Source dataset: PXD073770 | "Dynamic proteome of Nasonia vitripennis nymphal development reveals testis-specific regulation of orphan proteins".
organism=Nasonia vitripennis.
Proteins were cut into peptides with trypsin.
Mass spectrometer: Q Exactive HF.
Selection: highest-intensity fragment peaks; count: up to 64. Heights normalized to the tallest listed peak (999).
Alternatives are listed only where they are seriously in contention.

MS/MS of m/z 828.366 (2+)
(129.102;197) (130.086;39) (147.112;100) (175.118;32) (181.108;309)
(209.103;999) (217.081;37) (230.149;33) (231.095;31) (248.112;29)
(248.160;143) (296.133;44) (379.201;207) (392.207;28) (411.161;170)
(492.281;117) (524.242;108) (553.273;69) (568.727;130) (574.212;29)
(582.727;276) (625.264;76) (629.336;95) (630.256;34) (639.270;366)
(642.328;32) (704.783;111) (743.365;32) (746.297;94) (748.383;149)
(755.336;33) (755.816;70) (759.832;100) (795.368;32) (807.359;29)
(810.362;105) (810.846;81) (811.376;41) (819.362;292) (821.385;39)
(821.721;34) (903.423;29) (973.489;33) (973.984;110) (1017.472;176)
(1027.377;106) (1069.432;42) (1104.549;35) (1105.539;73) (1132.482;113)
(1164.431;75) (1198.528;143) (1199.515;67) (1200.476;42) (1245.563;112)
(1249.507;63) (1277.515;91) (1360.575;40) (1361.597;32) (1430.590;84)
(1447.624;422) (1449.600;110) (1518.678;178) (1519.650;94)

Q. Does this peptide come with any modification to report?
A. Yes - carbamidomethylation on C8.

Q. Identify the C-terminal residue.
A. K (lysine).

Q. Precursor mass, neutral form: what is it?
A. Mass (neutral) 1654.717 Da, computed as (m/z − 1.00728) × 2.

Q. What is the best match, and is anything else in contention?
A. HASDLDNC[Carbamidomethyl]NHLMTK [almost certain]

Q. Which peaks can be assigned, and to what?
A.
147.112: y1
248.160: y2
379.201: y3
492.281: y4
629.336: y5
903.423: y7
1017.472: y8
1132.482: y9
1245.563: y10
1360.575: y11
1447.624: y12
1518.678: y13
759.832: y13++
209.103: b2
296.133: b3
411.161: b4
524.242: b5
639.270: b6
1027.377: b9
1164.431: b10
582.727: b10++
1277.515: b11
704.783: b12++
129.102: y1-H2O
130.086: y1-NH3
230.149: y2-H2O
1430.590: y12-NH3
574.212: b10-NH3++
630.256: b11-H2O++
746.297: b13-H2O++
181.108: a2
819.362: precursor-H2O++

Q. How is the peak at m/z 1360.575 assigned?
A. The ion y11 accounts for m/z 1360.575: the last 11 residues (DLDNCNHLMTK), charge 1+.

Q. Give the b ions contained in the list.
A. b2, b3, b4, b5, b6, b9, b10, b11 and b12.